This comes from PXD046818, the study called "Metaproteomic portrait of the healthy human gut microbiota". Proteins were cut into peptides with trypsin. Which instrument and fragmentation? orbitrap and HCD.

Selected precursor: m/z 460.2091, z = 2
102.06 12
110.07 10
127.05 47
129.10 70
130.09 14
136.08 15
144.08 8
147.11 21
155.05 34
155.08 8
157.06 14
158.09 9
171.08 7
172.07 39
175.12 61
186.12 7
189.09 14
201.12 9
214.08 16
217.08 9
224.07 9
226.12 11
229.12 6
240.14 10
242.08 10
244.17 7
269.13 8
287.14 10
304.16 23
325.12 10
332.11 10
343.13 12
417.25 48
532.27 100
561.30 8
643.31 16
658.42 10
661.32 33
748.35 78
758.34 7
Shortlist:
1. GNSEDLER	very high
Elemental formula: C35H58N12O17; Calculated mass: 918.4043 Da; Precursor mass error: -0.7 ppm; Explained intensity: 62%; Cleavages seen: 6 of 7; Residues the ladder does not order: G1-N2
Labelled peaks: 102.06: Imm-E; 144.08: a2; 155.05: b2-NH3; 158.09: y1-NH3; 172.07: b2; 175.12: y1; 189.09: internal-SE-CO; 201.12: internal-DL-CO; 217.08: internal-SE; 229.12: internal-DL; 242.08: b3-NH3; 287.14: y2-NH3; 304.16: y2; 332.11: internal-SED; 417.25: y3; 532.27: y4; 643.31: y5-H2O; 661.32: y5; 748.35: y6